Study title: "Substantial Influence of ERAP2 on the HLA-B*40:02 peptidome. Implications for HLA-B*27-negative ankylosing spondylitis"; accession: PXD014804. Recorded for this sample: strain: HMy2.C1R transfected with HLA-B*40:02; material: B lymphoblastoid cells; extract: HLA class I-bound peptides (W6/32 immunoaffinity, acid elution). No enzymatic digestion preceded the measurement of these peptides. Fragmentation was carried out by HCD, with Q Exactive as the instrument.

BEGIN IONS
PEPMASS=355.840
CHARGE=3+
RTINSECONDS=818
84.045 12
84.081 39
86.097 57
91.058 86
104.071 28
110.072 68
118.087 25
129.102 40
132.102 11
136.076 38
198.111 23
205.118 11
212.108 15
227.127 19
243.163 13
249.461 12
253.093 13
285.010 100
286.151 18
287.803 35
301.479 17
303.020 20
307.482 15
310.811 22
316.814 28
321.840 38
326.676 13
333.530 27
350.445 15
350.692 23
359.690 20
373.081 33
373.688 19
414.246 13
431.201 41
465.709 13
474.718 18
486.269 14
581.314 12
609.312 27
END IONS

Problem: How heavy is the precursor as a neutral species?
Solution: First m/z − 1.00728, then × 3: 1064.498 Da.

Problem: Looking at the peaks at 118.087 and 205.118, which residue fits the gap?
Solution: A difference of 87.031 is observed; it matches serine (S), residue mass 87.032.

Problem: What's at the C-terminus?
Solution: Valine [V].

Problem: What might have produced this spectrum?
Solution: REHSVHDSV [99%]

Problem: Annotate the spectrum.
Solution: 84.05 immonium E-H2O, 110.07 immonium H, 118.09 y1, 205.12 y2, 212.11 b3^2+, 286.15 b2, 373.69 b6^2+, 431.20 b7^2+, 465.71 b8-H2O^2+, 474.72 b8^2+, 581.31 a5, 609.31 b5

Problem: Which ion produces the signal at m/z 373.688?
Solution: m/z: 373.688 | Ion: b6^2+ | Description: the first 6 residues (REHSVH), charge 2+

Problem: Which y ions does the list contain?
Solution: y1 and y2.